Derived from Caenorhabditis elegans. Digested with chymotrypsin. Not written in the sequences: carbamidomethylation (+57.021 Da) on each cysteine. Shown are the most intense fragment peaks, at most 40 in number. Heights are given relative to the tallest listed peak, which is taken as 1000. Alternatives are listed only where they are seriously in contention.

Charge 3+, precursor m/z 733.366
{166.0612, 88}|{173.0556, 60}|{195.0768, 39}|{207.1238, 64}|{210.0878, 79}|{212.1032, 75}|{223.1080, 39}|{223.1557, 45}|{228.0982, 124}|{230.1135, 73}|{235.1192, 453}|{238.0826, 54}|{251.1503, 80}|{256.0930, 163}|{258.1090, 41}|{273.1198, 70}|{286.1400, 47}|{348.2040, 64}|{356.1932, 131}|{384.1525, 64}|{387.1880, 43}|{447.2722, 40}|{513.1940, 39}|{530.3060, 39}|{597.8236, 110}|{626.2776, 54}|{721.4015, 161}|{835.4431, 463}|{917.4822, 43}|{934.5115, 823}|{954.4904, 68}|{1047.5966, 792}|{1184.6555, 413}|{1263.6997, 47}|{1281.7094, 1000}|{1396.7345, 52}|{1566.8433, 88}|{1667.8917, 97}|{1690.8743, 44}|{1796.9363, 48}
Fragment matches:
y2 +GF 223.1080
y7 721.4015
y8 +N 835.4431
y9 +V 934.5115
y10 +L 1047.5966
y11 +H 1184.6555
y12 +P 1281.7094
y13 +D 1396.7345
y15 +GL 1566.8433
y16 +T 1667.8917
y17 +E 1796.9363
b2 +DG 173.0556
y9-NH3 917.4822
y12-H2O 1263.6997
y18-NH3++ 954.4904
b3-H2O 256.0930
b4-H2O 384.1525
b5-H2O 513.1940
internal-PH-CO 207.1238
internal-TQ-H2O 212.1032
internal-HL-CO 223.1557
internal-TQ 230.1135
internal-PH 235.1192
internal-HL 251.1503
internal-QE 258.1090
internal-NGT 273.1198
internal-GLD 286.1400
internal-PHL 348.2040
internal-TGLD 387.1880
internal-PHLV 447.2722
Proposed sequence: DGTQETGLDPHLVNGTRIAGF (99%)
PTMs: none
Calculated mass: 2197.0764 Da
Bonds covered: 12 of 20
Protein: Putative thiosulfate sulfurtransferase mpst-1 (mpst-1, O17730)
Taxon: Caenorhabditis elegans
Neutral mass: 2197.076 Da